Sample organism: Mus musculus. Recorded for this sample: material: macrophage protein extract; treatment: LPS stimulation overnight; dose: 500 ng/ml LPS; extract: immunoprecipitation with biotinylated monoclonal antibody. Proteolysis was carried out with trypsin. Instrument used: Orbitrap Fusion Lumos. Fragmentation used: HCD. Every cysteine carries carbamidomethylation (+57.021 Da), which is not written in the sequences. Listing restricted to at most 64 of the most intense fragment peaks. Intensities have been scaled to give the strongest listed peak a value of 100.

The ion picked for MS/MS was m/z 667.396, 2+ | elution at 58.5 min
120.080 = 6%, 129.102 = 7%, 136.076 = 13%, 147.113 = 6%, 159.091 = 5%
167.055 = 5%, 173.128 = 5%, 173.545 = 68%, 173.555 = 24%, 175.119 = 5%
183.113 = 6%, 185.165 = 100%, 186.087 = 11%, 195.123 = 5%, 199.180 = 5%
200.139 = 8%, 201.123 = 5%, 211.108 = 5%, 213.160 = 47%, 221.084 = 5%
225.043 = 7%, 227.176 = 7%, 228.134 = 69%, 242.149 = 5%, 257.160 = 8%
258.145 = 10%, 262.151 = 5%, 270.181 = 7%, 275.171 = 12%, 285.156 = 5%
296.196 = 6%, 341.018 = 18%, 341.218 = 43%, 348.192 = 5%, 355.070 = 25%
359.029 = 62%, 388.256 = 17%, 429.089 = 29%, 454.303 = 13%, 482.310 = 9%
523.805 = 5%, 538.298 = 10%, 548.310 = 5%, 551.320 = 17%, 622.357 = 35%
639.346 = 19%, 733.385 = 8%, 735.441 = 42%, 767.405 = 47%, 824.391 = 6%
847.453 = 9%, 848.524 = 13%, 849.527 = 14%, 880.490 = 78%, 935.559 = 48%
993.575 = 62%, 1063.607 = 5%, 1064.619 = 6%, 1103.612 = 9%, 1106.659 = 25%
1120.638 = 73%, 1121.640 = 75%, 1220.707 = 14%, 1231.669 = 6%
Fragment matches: y1 +R 175.119, y2 +S 262.151, y4 +YI 538.298, y5 +T 639.346, y6 +Q 767.405, y7 +L 880.490, y8 +L 993.575, y9 +I 1106.659, y10 +N 1220.707, b2 +IN 228.134, b3 +I 341.218, b4 +L 454.303, b2-NH3 211.108, a2 200.139, immonium Y 136.076
Plausible peptides:
  INILLQTYISR (confidence 0.99)
Elemental formula: C61H104N16O17; Monoisotopic mass: 1332.7765 Da; Bonds covered: 9 of 10; From protein: Activating signal cointegrator 1 complex subunit 3 (Ascc3, E9PZJ8); Position in protein: 1058-1068; Observed mass: 1332.777 Da
Apparently also in the isolation window: LVGQSIIAYLQK, 2+, precursor 666.90. Ions: y1 147.113, b2 213.160, b3 270.181, y2 275.171, y3 388.256, y4 551.320, y5 622.357, y6 735.441, y7 848.524, y8 935.559, y10 1120.638